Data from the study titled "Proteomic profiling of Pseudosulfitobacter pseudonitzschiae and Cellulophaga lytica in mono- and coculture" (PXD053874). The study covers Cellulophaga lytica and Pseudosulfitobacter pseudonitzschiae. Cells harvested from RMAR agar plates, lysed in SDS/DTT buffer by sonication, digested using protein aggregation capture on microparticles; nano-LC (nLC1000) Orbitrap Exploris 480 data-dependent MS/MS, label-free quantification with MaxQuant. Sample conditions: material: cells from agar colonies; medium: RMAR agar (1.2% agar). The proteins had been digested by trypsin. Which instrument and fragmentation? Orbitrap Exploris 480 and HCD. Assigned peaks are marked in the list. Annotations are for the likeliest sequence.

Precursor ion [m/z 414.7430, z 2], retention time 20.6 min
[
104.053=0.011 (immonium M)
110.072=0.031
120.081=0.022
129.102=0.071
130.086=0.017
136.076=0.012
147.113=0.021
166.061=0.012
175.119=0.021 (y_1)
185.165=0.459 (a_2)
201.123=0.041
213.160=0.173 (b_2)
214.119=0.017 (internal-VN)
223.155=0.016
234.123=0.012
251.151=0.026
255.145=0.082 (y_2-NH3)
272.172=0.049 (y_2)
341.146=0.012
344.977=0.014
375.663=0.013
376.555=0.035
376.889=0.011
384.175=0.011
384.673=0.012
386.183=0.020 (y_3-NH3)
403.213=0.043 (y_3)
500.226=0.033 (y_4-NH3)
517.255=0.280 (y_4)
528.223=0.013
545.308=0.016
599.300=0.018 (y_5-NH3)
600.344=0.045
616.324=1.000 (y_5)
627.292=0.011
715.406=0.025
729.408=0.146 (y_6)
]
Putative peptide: VIVNMPR
Assignment confidence: 99%
Modified residues: none; Elemental formula: C36H65N11O9S; Calculated monoisotopic mass: 827.4687 Da; Precursor error: +3.3 ppm; Share of listed intensity explained: 82%; Bonds covered: 6 of 6; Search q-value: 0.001; From protein: Dihydrolipoamide acetyltransferase component of pyruvate dehydrogenase complex (Celly_2072, F0REB8); Position in protein: 3-9; Organism: Cellulophaga lytica; Measured neutral mass: 827.471 Da; Specificity: one end was not made by the enzyme